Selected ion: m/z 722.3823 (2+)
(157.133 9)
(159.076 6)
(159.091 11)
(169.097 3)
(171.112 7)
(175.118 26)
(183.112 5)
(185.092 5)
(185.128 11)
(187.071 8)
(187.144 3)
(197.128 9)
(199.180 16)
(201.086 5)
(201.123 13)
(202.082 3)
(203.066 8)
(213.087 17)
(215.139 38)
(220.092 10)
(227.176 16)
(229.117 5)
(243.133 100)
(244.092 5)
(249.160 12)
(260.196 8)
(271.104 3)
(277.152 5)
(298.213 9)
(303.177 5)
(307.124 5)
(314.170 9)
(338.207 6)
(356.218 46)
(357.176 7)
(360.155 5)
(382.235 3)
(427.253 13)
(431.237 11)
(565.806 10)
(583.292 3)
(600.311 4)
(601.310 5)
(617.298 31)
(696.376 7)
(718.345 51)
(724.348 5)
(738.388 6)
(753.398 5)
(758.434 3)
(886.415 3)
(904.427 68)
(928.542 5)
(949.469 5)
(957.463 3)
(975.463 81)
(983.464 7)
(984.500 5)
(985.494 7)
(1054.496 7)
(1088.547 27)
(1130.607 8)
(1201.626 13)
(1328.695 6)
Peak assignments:
| m/z | ion |
|---|---|
| 175.118 | y1 +R |
| 303.177 | y3 +GA |
| 431.237 | y4 +Q |
| 617.298 | y6 +GE |
| 718.345 | y7 +T |
| 904.427 | y8 +W |
| 975.463 | y9 +A |
| 1088.547 | y10 +L |
| 1201.626 | y11 +L |
| 243.133 | b2 +LE |
| 356.218 | b3 +L |
| 886.415 | y8-H2O |
| 338.207 | b3-H2O |
| 215.139 | a2 |
| 157.133 | LA-CO internal |
| 159.076 | TG internal |
| 185.128 | LA internal |
| 187.071 | GE internal |
| 199.180 | LL-CO internal |
| 227.176 | LL internal |
| 298.213 | LLA internal |
| 427.253 | ELLA internal |
| 159.091 | immonium W |
Candidates: {"LELLAWTGEQGAR": "99%"}
Monoisotopic mass: 1442.7518 Da | Error: -1.2 ppm | Bonds covered: 9 of 12 | From protein: Exodeoxyribonuclease 7 large subunit (xseA, Q5LTR9) | Neutral mass: 1442.750 Da

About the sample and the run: Species listed for the study: Alteromonas macleodii and Ruegeria pomeroyi DSS-3. Conditions of this sample: strain: DSS-3; material: cells; medium: acetate. Proteins were subjected to digestion with trypsin. Which instrument? Orbitrap Fusion.